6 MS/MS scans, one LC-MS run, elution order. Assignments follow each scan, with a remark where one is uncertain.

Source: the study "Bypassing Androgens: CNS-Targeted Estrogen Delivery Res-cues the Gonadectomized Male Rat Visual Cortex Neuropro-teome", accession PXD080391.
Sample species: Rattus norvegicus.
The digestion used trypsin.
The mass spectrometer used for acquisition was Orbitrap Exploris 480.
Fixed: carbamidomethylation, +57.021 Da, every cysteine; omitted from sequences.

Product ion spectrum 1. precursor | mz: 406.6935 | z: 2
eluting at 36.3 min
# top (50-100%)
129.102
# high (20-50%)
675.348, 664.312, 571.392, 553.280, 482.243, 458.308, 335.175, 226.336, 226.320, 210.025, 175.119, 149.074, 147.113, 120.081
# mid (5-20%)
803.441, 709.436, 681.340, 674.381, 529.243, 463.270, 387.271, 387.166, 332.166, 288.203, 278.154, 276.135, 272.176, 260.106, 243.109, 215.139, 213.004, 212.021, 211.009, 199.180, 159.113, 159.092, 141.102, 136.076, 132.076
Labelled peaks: 147.113 [y1], 278.154 [y2], 335.175 [y3], 482.243 [y4], 553.280 [y5], 681.340 [y6], 260.106 [b2], 129.102 [y1-H2O], 664.312 [y6-NH3], 276.135 [int AFG], 120.081 [immonium F]
Best hit: MQAFGMK, probability 99%

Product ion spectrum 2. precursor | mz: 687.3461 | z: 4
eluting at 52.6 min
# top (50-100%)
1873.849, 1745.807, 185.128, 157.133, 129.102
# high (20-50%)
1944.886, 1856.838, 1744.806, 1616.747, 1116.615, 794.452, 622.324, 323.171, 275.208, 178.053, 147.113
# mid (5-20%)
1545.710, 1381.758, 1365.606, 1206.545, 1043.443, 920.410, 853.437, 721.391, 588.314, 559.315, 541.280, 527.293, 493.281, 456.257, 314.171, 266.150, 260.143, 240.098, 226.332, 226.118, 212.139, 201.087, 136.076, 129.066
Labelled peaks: 456.257 [y4], 527.293 [y5], 794.452 [y8], 1116.615 [y11], 1381.758 [y14], 1043.443 [b10], 1365.606 [b13], 136.076 [immonium Y]
Best hit: YSEATEHPGAPPQPPAPPQPGLAPPSR, probability 60%
Another precursor seems to contribute: LAEQAERYDEMVESMKK, 3+, precursor 686.33. Ions: 147.113 [y1], 185.128 [b2], 275.208 [y2], 314.171 [b3], 493.281 [y4], 622.324 [y5], 721.391 [y6]

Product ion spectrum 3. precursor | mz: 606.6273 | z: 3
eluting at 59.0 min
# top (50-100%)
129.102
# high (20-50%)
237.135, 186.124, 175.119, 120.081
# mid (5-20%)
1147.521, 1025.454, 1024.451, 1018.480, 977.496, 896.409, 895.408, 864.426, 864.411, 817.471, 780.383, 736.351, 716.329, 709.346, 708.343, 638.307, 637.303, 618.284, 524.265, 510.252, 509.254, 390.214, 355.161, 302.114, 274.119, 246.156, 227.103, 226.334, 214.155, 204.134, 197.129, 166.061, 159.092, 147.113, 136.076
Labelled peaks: 175.119 [y1], 246.156 [y2], 618.284 [y5], 1018.480 [y9], 1147.521 [y10], 638.307 [y11²⁺], 302.114 [b2], 274.119 [a2], 159.092 [immonium W]
Best hit: DWALGKEGETLDQEAR, probability 90%

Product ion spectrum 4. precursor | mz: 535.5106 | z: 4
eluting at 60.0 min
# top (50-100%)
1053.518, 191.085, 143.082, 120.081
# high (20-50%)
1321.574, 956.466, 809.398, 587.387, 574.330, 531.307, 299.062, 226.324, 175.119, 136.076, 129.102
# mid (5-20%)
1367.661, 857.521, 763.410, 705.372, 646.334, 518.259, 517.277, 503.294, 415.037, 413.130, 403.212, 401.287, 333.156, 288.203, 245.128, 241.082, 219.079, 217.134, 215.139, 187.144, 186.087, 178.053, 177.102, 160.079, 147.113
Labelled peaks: 175.119 [y1], 503.294 [y4], 574.330 [y5], 705.372 [y6], 1321.574 [b12], 120.081 [immonium F]
Best hit: MGINFHHPGTDNIMALNTR, probability 90%
Another precursor seems to contribute: SMQGFPFYDKPMR, 3+, precursor 535.25. Ions: 219.079 [b2], 403.212 [y3], 531.307 [y4], 646.334 [y5], 809.398 [y6], 956.466 [y7], 1053.518 [y8]

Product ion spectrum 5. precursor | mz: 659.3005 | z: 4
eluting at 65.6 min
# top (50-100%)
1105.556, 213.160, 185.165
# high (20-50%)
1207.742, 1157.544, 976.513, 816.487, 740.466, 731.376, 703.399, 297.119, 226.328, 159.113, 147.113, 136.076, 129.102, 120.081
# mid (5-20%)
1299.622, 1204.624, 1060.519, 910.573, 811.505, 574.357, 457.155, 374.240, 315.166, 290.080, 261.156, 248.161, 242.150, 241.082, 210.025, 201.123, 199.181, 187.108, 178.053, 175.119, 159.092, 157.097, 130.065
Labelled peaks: 175.119 [y1], 120.081 [immonium F], 136.076 [immonium Y], 159.092 [immonium W]
Best hit: EHWHHDPFEAFKDSEGYIYAR, probability 60%
Another precursor seems to contribute: LVECLETVLNK, 2+, precursor 659.36. Ions: 147.113 [y1], 213.160 [b2], 261.156 [y2], 374.240 [y3], 574.357 [y5], 703.399 [y6], 816.487 [y7], 976.513 [y8], 1105.556 [y9], 1204.624 [y10]

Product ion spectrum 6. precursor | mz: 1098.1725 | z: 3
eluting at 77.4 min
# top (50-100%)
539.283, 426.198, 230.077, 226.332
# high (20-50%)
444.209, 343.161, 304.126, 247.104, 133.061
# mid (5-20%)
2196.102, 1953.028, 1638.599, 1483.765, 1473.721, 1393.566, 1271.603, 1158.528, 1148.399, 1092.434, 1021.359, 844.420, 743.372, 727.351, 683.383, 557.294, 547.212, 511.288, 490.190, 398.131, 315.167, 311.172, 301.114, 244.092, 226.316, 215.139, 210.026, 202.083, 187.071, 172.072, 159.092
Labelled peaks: 1092.434 [y9], 1393.566 [y12], 1473.721 [b16], 1158.528 [b12-NH3], 1271.603 [b13-NH3]
Best hit: TTAQASSNTELALGGAAAAAAASDVDQEDSVDER, probability 60%
Another precursor seems to contribute: DNLTLWTSDQQDDDGGEGNN, 2+, precursor 1097.44. Ions: 133.061 [y1], 230.077 [b2], 247.104 [y2], 304.126 [y3], 343.161 [b3], 444.209 [b4], 490.190 [y5], 547.212 [y6], 557.294 [b5], 743.372 [b6], 844.420 [b7]